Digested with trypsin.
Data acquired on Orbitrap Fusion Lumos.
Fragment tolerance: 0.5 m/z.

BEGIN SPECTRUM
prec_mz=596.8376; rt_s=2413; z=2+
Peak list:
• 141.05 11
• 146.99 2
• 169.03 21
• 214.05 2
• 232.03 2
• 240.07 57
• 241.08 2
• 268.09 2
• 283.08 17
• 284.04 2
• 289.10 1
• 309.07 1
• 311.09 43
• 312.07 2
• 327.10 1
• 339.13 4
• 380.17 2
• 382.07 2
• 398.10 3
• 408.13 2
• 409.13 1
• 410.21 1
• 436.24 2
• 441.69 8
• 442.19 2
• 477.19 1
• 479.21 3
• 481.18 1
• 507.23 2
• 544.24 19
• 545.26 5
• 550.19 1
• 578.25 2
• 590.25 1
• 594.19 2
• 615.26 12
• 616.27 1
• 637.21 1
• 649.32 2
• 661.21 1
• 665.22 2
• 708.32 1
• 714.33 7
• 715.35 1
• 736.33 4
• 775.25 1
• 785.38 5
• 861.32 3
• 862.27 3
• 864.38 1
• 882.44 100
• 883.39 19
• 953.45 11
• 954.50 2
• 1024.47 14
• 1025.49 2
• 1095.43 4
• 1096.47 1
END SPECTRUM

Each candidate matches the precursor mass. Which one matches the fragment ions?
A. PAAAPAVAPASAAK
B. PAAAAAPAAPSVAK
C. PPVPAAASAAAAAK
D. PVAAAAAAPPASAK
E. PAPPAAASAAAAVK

Candidate A, PAAAPAVAPASAAK. Number of matched b and y ions: 19 for A, 12 for B, 3 for C, 6 for D and 6 for E.

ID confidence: secure
Annotated peaks:
| m/z | ion |
|---|---|
| 141.05 | a2 |
| 169.03 | b2 |
| 240.07 | b3 |
| 283.08 | a4 |
| 311.09 | b4 |
| 380.17 | a5 |
| 408.13 | b5 |
| 441.69 | y10(2+) |
| 479.21 | b6 |
| 544.24 | y6 |
| 545.26 | y6 13C |
| 615.26 | y7 |
| 616.27 | y7 13C |
| 649.32 | b8 |
| 714.33 | y8 |
| 715.35 | y8 13C |
| 785.38 | y9 |
| 882.44 | y10 |
| 883.39 | y10 13C |
| 953.45 | y11 |
| 954.50 | y11 13C |
| 1024.47 | y12 |
| 1025.49 | y12 13C |
| 1095.43 | y13 |
| 1096.47 | y13 13C |